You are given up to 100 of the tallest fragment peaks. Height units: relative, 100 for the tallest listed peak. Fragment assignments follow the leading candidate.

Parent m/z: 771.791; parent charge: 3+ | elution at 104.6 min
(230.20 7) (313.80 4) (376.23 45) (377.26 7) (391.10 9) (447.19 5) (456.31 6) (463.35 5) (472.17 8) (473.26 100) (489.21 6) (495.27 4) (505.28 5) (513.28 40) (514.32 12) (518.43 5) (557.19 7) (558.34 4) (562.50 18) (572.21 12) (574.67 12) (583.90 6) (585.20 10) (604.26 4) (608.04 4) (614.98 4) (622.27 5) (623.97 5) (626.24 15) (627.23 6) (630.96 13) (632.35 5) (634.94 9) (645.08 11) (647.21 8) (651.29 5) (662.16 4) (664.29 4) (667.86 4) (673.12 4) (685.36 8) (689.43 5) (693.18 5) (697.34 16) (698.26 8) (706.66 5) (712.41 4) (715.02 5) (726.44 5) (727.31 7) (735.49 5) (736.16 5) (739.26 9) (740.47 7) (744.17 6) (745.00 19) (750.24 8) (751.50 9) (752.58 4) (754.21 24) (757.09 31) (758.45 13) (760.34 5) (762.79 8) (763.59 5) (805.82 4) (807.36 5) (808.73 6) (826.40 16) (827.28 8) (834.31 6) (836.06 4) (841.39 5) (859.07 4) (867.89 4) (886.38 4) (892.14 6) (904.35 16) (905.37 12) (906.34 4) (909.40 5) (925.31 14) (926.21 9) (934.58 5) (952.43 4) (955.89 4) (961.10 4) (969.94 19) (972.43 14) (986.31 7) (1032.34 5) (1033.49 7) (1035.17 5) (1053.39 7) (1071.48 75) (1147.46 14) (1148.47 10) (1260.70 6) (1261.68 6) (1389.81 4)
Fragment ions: 376.23 y1 | 377.26 y1 M+1 | 456.31 b2 | 513.28 y2 | 514.32 y2 M+1 | 557.19 b3 | 574.67 b8++ or y8-H2O++ | 583.90 y8++ | 626.24 y3 | 627.23 y3 M+1 | 630.96 b9++ | 697.34 y4 | 698.26 y4 M+1 | 739.26 b5-H2O | 757.09 b5 | 826.40 y5 | 827.28 y5 M+1 | 886.38 b6-H2O | 904.35 b6 | 905.37 b6 M+1 | 925.31 y6 | 926.21 y6 M+1 | 969.94 b15++ | 1032.34 b7 | 1053.39 y7 | 1147.46 b8 | 1148.47 b8 M+1 | 1260.70 b9 | 1261.68 b9 M+1
What it could be:
* (+229.16)-LLTSLFQDLQVEALHK(+229.16), 0.99
Mods: a TMT 6/10/11-plex tag on the N-terminus and a TMT 6/10/11-plex tag on K16
Theoretical neutral mass: 2312.3510 Da
Protein's organism: Homo sapiens
Order taken from the database: L1-L2, S4-L5

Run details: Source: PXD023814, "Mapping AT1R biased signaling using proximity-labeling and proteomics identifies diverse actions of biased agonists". Sample origin: Homo sapiens. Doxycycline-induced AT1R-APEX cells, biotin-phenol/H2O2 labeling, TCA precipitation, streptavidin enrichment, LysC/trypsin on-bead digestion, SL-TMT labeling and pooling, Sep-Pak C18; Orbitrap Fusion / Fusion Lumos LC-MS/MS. The sample: material: cells (streptavidin-enriched proximity-labeled proteins); genotype: doxycycline-inducible AT1R-APEX overexpression; extract: biotin-streptavidin enrichment; method: TMT multiplexed labeling, Orbitrap. For digestion, trypsin was used. Fragmentation mode: CID. Expect fragment mass errors of up to 0.5 m/z.